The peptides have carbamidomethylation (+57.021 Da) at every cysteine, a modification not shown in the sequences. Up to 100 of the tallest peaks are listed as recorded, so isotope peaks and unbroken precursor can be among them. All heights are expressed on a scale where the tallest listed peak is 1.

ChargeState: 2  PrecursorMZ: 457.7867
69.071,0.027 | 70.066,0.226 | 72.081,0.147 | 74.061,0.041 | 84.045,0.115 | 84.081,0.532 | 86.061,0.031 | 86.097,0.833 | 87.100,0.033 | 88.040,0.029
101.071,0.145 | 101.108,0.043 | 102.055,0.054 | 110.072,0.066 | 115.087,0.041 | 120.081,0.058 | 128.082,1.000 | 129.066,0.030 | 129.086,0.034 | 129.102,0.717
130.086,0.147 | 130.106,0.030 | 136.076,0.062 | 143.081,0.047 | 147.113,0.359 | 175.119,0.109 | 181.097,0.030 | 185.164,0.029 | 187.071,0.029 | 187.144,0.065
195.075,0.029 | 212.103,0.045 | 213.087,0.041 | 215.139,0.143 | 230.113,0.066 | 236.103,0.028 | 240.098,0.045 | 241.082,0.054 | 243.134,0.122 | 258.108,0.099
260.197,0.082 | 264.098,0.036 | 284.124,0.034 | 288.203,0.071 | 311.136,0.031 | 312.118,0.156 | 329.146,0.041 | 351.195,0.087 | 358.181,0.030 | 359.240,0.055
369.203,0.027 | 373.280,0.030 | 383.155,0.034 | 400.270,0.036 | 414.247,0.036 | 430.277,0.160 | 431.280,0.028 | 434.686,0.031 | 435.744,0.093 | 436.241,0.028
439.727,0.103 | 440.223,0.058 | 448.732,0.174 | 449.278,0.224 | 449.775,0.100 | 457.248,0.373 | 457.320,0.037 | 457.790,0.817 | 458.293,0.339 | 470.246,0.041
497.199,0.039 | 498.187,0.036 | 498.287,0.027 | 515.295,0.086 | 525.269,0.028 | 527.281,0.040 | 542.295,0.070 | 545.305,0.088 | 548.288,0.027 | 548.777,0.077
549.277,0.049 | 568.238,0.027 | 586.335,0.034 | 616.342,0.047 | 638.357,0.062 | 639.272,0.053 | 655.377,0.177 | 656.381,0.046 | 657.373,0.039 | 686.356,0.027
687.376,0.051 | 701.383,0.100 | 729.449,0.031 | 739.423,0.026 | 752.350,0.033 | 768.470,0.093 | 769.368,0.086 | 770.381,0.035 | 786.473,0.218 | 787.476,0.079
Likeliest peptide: KGQEVLIK
Match confidence: very strong, 99%
Other candidates: none in contention
PTMs: none | Molecular formula: C41H75N11O12 | Theoretical neutral mass: 913.5597 Da | Mass error: -0.9 ppm | Bond coverage: 5 of 7 | Protein's organism: Homo sapiens | Neutral mass: 913.559 Da
Fragment matches: immonium V (72.08), immonium E-18 (84.05), immonium K-17 (84.08), immonium L/I (86.10), immonium L/I isotope (87.10), immonium Q (101.07), a1 (101.11), immonium E (102.06), y1-18 (129.10), y1-17 (130.09), y1-18 isotope (130.11), y1 (147.11), y2 (260.20), y3 (373.28), precursor-17(2+) (449.28), precursor(2+) (457.79), precursor(2+) isotope (458.29), b5-17 (525.27), b5 (542.30), b6-17 (638.36), b6 (655.38), b6 isotope (656.38), y6 (729.45), y7 (786.47), y7 isotope (787.48)

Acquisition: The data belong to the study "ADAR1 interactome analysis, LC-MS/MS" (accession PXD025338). The sample derives from Homo sapiens. Sample conditions: strain: HEK-293T; material: cells. The peptides come from proteins digested with trypsin. Spectra from Q Exactive, fragmentation method HCD.